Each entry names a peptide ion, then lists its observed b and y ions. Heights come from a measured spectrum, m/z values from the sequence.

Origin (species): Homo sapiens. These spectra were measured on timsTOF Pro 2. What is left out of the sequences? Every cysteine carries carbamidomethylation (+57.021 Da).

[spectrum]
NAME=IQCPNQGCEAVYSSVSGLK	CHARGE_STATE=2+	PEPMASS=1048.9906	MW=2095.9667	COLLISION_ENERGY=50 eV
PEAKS
939.515 = 100 (y9)
1139.594 = 81 (y11)
503.319 = 76 (y5)
404.250 = 66 (y4)
1356.646 = 62 (y13)
402.181 = 49 (b3)
677.383 = 49 (y7)
741.335 = 47 (b6)
613.276 = 40 (b5)
840.446 = 40 (y8)
958.387 = 38 (b8)
590.351 = 37 (y6)
1257.535 = 8 (b11)

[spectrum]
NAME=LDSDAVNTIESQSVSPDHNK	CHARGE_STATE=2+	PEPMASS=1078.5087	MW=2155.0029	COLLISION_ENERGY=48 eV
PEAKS
1340.644 = 100 (y12)
697.326 = 76 (y6)
929.457 = 62 (b9)
610.294 = 58 (y5)
1098.517 = 42 (y10)

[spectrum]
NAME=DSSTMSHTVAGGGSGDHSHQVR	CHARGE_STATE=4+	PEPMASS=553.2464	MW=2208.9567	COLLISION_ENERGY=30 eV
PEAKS
568.763 = 100 (y11++)
632.792 = 96 (y13++)
402.246 = 84 (y3)
511.742 = 75 (y9++)
732.851 = 48 (y15++)
626.337 = 48 (y5)
844.896 = 44 (y17++)
539.305 = 37 (y4)
468.226 = 36 (y8++)
847.325 = 36 (b8)
763.396 = 25 (y6)
878.423 = 24 (y7)
836.337 = 15 (b18++)

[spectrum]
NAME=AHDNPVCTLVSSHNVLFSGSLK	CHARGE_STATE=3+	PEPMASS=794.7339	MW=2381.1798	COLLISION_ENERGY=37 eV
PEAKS
872.925 = 100 (b16++)
1030.036 = 90 (y19++)
638.338 = 86 (y12++)
816.383 = 83 (b15++)
946.460 = 71 (b17++)
709.828 = 54 (b13++)
766.849 = 46 (b14++)
1062.002 = 44 (b20++)
973.014 = 43 (y18++)
634.294 = 40 (b6)
438.173 = 39 (b4)
895.373 = 37 (b8)
850.503 = 36 (y8)
1087.549 = 35 (y20++)
794.938 = 32 (y15++)
1107.525 = 28 (b10)
794.325 = 25 (b7)
1374.738 = 22 (y13)

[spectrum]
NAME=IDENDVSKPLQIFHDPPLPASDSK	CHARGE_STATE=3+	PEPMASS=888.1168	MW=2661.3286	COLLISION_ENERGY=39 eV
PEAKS
349.172 = 100 (y3)
604.294 = 86 (y6)
686.299 = 80 (b6)
1258.619 = 76 (b23++)
989.026 = 71 (y18++)
818.920 = 69 (b14++)
945.510 = 66 (y17++)
1111.563 = 61 (b10)
676.856 = 55 (b12++)
1275.130 = 52 (y23++)
582.288 = 42 (y11++)
1352.706 = 40 (b12)
911.483 = 34 (y9)
1310.638 = 32 (y12)
1026.510 = 16 (y10)

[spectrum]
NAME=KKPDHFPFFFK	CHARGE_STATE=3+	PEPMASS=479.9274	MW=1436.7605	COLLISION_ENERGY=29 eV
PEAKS
588.318 = 100 (y4)
485.253 = 89 (y7++)
542.766 = 73 (y8++)
257.197 = 66 (b2)
469.277 = 64 (b4)
572.801 = 62 (b9++)
294.181 = 57 (y2)
606.336 = 52 (b5)
441.250 = 51 (y3)
832.439 = 40 (y6)
753.404 = 25 (b6)
685.371 = 24 (y5)

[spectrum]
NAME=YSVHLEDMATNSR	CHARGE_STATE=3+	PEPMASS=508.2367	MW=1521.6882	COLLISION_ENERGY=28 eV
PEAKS
844.384 = 100 (b7)
488.216 = 81 (b8++)
477.242 = 66 (y4)
679.319 = 63 (y6)
680.320 = 58 (y12++)
548.279 = 58 (y5)
587.269 = 55 (y10++)
923.389 = 54 (y8)
794.346 = 51 (y7)
376.194 = 42 (y3)

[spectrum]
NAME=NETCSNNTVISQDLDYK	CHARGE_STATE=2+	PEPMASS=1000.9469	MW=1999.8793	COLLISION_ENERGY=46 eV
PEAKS
425.203 = 100 (y3)
1181.605 = 89 (y10)
505.171 = 86 (b4)
1409.691 = 81 (y12)
1133.489 = 70 (b10)
1463.607 = 39 (b13)
868.405 = 33 (y7)

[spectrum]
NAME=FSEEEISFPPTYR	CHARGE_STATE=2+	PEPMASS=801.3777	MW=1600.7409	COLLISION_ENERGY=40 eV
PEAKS
493.193 = 100 (b4)
622.235 = 95 (b5)
633.336 = 65 (y5)
1109.563 = 59 (y9)
867.436 = 49 (y7)
980.520 = 42 (y8)
735.320 = 26 (b6)